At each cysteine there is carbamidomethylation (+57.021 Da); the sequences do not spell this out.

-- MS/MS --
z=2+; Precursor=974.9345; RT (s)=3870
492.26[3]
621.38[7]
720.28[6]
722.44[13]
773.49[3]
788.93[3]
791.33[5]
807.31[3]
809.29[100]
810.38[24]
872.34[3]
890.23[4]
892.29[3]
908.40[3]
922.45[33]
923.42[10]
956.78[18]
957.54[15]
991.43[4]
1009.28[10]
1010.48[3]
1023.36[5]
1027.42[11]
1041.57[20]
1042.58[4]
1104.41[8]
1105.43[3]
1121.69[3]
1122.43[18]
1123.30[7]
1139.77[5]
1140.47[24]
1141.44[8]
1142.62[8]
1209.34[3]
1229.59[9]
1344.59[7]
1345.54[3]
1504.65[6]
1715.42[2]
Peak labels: 1041.57 = y9, 1229.59 = y11, 1344.59 = y12, 720.28 = b6, 1504.65 = y13, 1042.58 = y9 iso1, 890.23 = b8-H2O, 908.40 = b8, 807.31 = b7, 1345.54 = y12 iso1
Candidates, best first:
  VSEECDSTLISTEEESK(+6.02) (90%)
Mods: a heavy SILAC label on K17 | Precursor error: -0.9 ppm | Explained intensity: 15% | Cleavages seen: 5 of 16 | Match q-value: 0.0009 | Species: Saccharomyces cerevisiae | Measured neutral mass: 1947.854 Da

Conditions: Origin (species): Saccharomyces cerevisiae. Recorded for this sample: run type: fraction series; material: daughter cells; time: one synchronized cell cycle from virgin G1 cells; fraction: 1. The sample was digested using trypsin. The mass spectrometer used for acquisition was LTQ Orbitrap. Fragment masses are of low resolution, good to about 0.5 m/z.